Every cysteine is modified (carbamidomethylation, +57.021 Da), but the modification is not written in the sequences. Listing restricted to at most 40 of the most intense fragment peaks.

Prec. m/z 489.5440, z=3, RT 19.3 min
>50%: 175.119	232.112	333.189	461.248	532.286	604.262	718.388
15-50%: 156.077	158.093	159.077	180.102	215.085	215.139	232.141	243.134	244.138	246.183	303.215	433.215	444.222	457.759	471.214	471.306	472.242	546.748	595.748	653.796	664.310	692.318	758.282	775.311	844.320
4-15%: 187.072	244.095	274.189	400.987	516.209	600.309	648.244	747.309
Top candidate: CVDRDECAQTGR
Match confidence: 99%
Also possible: none found
Modified residues: only the fixed ones | Formula: C54H91N21O23S2 | Monoisotopic mass: 1465.6038 Da | Mass error: +4.3 ppm | Matched intensity: 59% | Cleavages seen: 9 of 11 | Measured neutral mass: 1465.610 Da
Peak assignments:
* 158.093 = y_1-NH3
* 159.077 = int(TG)
* 175.119 = y_1
* 232.112 = a_2
* 232.141 = y_2
* 333.189 = y_3
* 444.222 = y_4-NH3
* 461.248 = y_4
* 516.209 = int(DRDE)
* 532.286 = y_5
* 546.748 = y_9++
* 595.748 = y_10-NH3++
* 604.262 = y_10++
* 653.796 = y_11++
* 692.318 = y_6
* 747.309 = a_6
* 758.282 = b_6-NH3
* 775.311 = b_6

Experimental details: In terms of species, the sample is from Bombyx mori. Experimental condition: material: whole animal; time: pupa, day 3 post-pupation; stage: pupa. Cleavage enzyme: trypsin. Instrument: Orbitrap Exploris 480, HCD.